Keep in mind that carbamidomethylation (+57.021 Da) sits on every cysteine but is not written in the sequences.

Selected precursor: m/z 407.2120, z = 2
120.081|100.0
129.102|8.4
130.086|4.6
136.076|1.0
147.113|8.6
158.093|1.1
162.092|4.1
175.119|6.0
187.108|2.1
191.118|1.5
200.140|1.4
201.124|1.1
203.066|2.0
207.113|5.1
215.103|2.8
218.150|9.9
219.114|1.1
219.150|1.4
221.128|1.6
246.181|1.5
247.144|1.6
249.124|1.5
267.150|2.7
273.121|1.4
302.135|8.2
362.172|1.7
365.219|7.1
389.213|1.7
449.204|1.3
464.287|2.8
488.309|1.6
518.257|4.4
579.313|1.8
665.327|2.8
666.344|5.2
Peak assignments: [(147.113, "y(1)"), (218.150, "y(2)"), (365.219, "y(3)"), (464.287, "y(4)"), (579.313, "y(5)"), (666.344, "y(6)"), (449.204, "b(4)"), (129.102, "y(1)-H2O"), (130.086, "y(1)-NH3"), (200.140, "y(2)-H2O"), (201.124, "y(2)-NH3"), (207.113, "a(2)"), (187.108, "int DV-CO"), (191.118, "int FA-CO"), (203.066, "int SD"), (215.103, "int DV"), (219.114, "int FA"), (219.150, "int VF-CO"), (247.144, "int VF"), (302.135, "int SDV"), (362.172, "int DVF"), (120.081, "imm. F")]
Best hit: FSDVFAK (confidence 0.99)
Modifications: none | Calculated mass: 812.4069 Da | Explained intensity: 85% | Bond coverage: 6 of 6 | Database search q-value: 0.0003 | Protein: Phosphohexose mutase family protein (TDE_1998, Q73L67) | Taxon: Treponema denticola | Observed mass: 812.409 Da

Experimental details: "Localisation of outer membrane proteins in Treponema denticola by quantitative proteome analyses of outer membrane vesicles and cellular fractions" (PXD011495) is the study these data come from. Organism: Treponema denticola ATCC 35405. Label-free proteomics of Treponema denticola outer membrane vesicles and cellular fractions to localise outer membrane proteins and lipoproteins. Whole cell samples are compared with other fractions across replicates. Experimental condition: strain: ATCC 35405. The proteins were cleaved with trypsin. Spectra were recorded on Q Exactive using HCD fragmentation.